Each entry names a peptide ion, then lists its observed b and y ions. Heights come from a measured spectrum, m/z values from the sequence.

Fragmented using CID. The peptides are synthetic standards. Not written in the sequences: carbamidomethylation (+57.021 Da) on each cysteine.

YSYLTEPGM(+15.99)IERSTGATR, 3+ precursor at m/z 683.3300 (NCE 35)
202.616 1 y4++
251.103 3 b2
253.140 1 y5++
276.167 1 y2
296.656 1 y6++
347.204 1 y3
374.707 1 y7++
404.225 1 y4
414.166 9 b3
439.228 1 y8++
495.770 1 y9++
505.273 1 y5
527.250 9 b4
569.288 2 y10++
592.305 3 y6
597.798 4 y11++
628.298 5 b5
646.325 46 y12++
710.846 18 y13++
728.842 1 b12++
748.406 1 y7
757.340 8 b6
761.370 100 y14++
772.359 1 b13++
817.912 36 y15++
851.393 1 b15++
854.393 1 b7
877.449 1 y8
886.912 2 b16++
899.444 39 y16++
937.435 1 b17++
942.960 9 y17++
990.533 1 y9
1058.450 1 b9
1137.568 1 y10
1171.534 1 b10
1194.590 1 y11
1291.642 1 y12
1300.577 1 b11
1521.733 1 y14

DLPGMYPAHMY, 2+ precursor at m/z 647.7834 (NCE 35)
182.081 1 y1
229.118 1 b2
313.122 1 y2
326.171 1 b3
383.193 1 b4
391.171 1 y6++
450.181 1 y3
485.202 1 y8++
514.233 5 b5
521.218 1 y4
533.728 100 y9++
557.246 1 b10++
590.270 1 y10++
618.270 10 y5
677.296 5 b6
774.349 1 b7
781.334 9 y6
845.386 1 b8
912.374 1 y7
969.396 1 y8
982.445 1 b9
1066.448 4 y9
1113.486 1 b10
1179.533 1 y10

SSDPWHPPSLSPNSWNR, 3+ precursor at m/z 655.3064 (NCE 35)
238.124 1 y3++
289.162 1 y2
290.098 6 b3
338.662 1 y5++
355.648 1 b6++
387.151 35 b4
387.188 35 y6++
404.175 1 b7++
430.704 14 y7++
452.701 1 b8++
475.241 4 y3
487.246 1 y8++
496.217 2 b9++
530.762 4 y9++
552.759 15 b10++
562.273 8 y4
573.230 3 b5
579.289 2 y10++
596.275 34 b11++
627.815 29 y11++
644.801 4 b12++
676.316 7 y5
696.344 4 y12++
701.823 3 b13++
710.289 12 b6
745.339 5 b14++
773.369 33 y6
789.384 4 y13++
807.342 1 b7
837.910 100 y14++
838.379 100 b15++
860.401 12 y7
895.400 58 b16++
895.424 58 y15++
904.395 1 b8
938.940 3 y16++
973.485 1 y8
991.427 2 b9
1060.517 1 y9
1104.511 6 b10
1157.570 1 y10
1191.543 13 b11
1254.623 1 y11
1391.682 1 y12

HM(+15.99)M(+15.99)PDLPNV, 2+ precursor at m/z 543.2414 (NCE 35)
232.129 2 y2
265.099 1 b4++
285.102 1 b2
329.182 70 y3
379.154 2 b6++
427.680 7 b7++
432.137 3 b3
442.266 4 y4
484.702 27 b8++
529.190 1 b4
557.293 1 y5
644.217 4 b5
654.346 3 y6
757.301 100 b6
801.381 1 y7
854.354 1 b7
948.417 1 y8
968.396 4 b8

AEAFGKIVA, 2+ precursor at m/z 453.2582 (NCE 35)
189.123 20 y2
201.087 39 b2
244.166 1 y5++
272.124 17 b3
302.207 2 y3
353.218 7 y7++
359.200 3 b7++
408.734 100 b8++
417.740 7 y8++
419.193 15 b4
430.302 9 y4
476.214 2 b5
487.324 25 y5
604.309 6 b6
634.392 28 y6
705.429 69 y7
717.393 44 b7
816.461 26 b8
834.472 1 y8

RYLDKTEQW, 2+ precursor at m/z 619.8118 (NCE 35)
205.097 7 y1
274.645 1 b4++
320.172 8 b2
333.156 12 y2
338.692 1 b5++
346.174 1 y5++
389.216 4 b6++
433.256 34 b3
453.738 9 b7++
460.230 1 y7++
462.198 15 y3
517.767 47 b8++
548.283 100 b4
563.246 4 y4
676.378 37 b5
691.341 31 y5
777.425 12 b6
806.368 6 y6
906.468 60 b7
919.452 2 y7
1034.526 10 b8
1082.515 4 y8

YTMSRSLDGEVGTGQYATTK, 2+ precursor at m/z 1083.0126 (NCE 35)
349.208 3 y3
396.159 1 b3
420.245 2 y4
483.191 1 b4
513.267 1 y10++
570.753 1 b10++
577.788 1 y11++
583.309 4 y5
606.299 1 y12++
639.292 2 b5
699.322 1 b13++
711.367 1 y6
720.354 1 y14++
726.324 2 b6
727.833 1 b14++
768.389 6 y7
791.862 1 b15++
839.408 4 b7
841.921 2 y16++
869.436 4 y8
873.394 1 b16++
885.437 3 y17++
908.912 2 b17++
926.458 15 y9
950.957 7 y18++
954.435 100 b8
959.436 1 b18++
1001.481 3 y19++
1009.960 1 b19++
1011.456 3 b9
1025.526 10 y10
1140.499 16 b10
1154.569 1 y11
1211.590 73 y12
1239.567 18 b11
1296.589 6 b12
1326.617 3 y13
1397.637 5 b13
1439.701 1 y14
1454.658 2 b14
1526.733 2 y15
1582.717 7 b15
1682.834 1 y16
1745.780 4 b16
1816.817 5 b17
1900.907 1 y18
1917.865 2 b18

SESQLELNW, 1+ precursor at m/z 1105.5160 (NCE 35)
319.140 1 y2
432.173 5 b4
432.224 5 y3
545.257 17 b5
561.267 10 y4
674.299 60 b6
674.351 60 y5
787.383 100 b7
802.409 5 y6
889.441 17 y7
901.426 79 b8
1018.484 1 y8

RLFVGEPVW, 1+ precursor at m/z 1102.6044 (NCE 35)
401.218 4 y3
417.261 3 b3
516.329 3 b4
530.261 1 y4
573.351 14 b5
587.282 1 y5
686.351 3 y6
702.393 100 b6
799.446 3 b7
833.419 1 y7
898.515 13 b8
946.503 1 y8

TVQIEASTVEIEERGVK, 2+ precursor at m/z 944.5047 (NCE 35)
303.203 3 y3
329.182 21 b3
442.266 17 b4
459.304 24 y4
480.261 2 y8++
571.309 13 b5
580.320 7 y10++
588.346 33 y5
623.836 4 y11++
642.346 18 b6
659.354 13 y12++
717.389 52 y6
723.875 18 y13++
729.378 7 b7
780.417 36 y14++
793.407 4 b14++
821.918 6 b15++
830.425 58 b8
830.473 58 y7
844.447 79 y15++
871.452 13 b16++
893.981 36 y16++
929.494 12 b9
959.516 74 y8
1058.536 52 b10
1058.584 52 y9
1159.632 61 y10
1171.620 12 b11
1246.664 100 y11
1300.663 17 b12
1317.701 95 y12
1429.706 8 b13
1446.743 83 y13
1559.828 31 y14
1585.807 10 b14
1642.828 4 b15
1687.886 4 y15
1741.897 21 b16

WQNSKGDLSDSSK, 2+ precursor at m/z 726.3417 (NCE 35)
234.145 5 y2
315.145 26 b2
321.177 47 y3
351.172 1 b6++
376.177 4 y7++
404.688 2 y8++
408.685 2 b7++
429.188 7 b3
436.204 16 y4
465.227 1 b8++
468.735 5 y9++
512.251 3 y10++
516.220 8 b4
523.236 29 y5
569.273 34 y11++
609.773 5 b11++
633.302 28 y12++
636.320 78 y6
644.315 29 b5
653.289 10 b12++
701.337 9 b6
751.347 8 y7
808.368 100 y8
816.363 56 b7
929.448 19 b8
936.463 28 y9
1016.480 8 b9
1023.495 33 y10
1131.506 40 b10
1137.538 95 y11
1218.539 6 b11
1305.571 12 b12

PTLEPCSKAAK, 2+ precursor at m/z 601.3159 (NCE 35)
199.108 4 b2
218.150 1 y2
289.187 3 y3
312.192 6 b3
381.202 8 y7++
417.282 1 y4
441.234 31 b4
445.724 1 y8++
457.226 1 b8++
492.745 2 b9++
502.266 14 y9++
504.314 2 y5
528.263 3 b10++
538.287 2 b5
552.790 13 y10++
664.345 2 y6
698.318 2 b6
761.397 100 y7
785.350 1 b7
890.440 20 y8
913.445 3 b8
984.482 3 b9
1003.524 21 y9
1055.519 11 b10
1104.572 4 y10

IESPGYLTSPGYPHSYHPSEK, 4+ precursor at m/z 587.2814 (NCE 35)
182.097 1 y3++
199.771 1 y5+++
243.134 12 b2
254.126 1 y6+++
283.136 1 y7+++
299.153 1 y5++
330.166 3 b3
361.174 1 y9+++
380.685 7 y6++
415.528 1 y10+++
424.201 1 y7++
427.219 1 b4
434.535 1 y11+++
460.240 1 y4
466.886 19 y12+++
484.240 1 b5
495.897 13 y13+++
529.579 12 y14+++
541.257 1 y9++
567.274 8 y15+++
597.299 1 y5
621.628 1 y16+++
622.788 1 y10++
629.628 2 b17+++
640.636 1 y17+++
647.304 14 b6
651.299 4 y11++
672.987 4 y18+++
690.990 1 b19+++
699.826 100 y12++
743.341 33 y13++
760.362 11 y6
760.388 11 b7
793.865 36 y14++
793.878 36 b15++
847.394 1 y7
850.407 2 y15++
861.435 2 b8
875.410 1 b16++
948.467 2 b9
960.450 1 y17++
992.465 1 b18++
1008.976 1 y18++
1045.520 1 b10
1081.506 1 y9
1102.542 1 b11

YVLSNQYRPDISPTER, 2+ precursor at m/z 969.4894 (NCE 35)
304.162 1 y2
376.223 1 b3
405.209 1 y3
502.262 8 y4
535.783 1 y9++
561.291 1 b9++
577.298 1 b5
589.294 13 y5
617.315 1 y10++
618.804 1 b10++
675.346 1 b11++
681.344 1 y11++
702.378 100 y6
705.357 1 b6
718.862 1 b12++
738.365 3 y12++
767.388 1 b13++
781.882 4 y13++
817.405 2 y7
817.912 2 b14++
838.424 4 y14++
868.420 1 b7
882.434 1 b15++
914.458 29 y8
1024.521 15 b8
1070.559 1 y9
1121.574 1 b9
1233.622 1 y10
1236.601 99 b10
1349.685 10 b11
1361.681 1 y11
1436.717 8 b12
1475.724 1 y12
1533.770 1 b13
1562.756 1 y13
1634.817 1 b14
1675.840 1 y14
1763.860 11 b15
1774.908 1 y15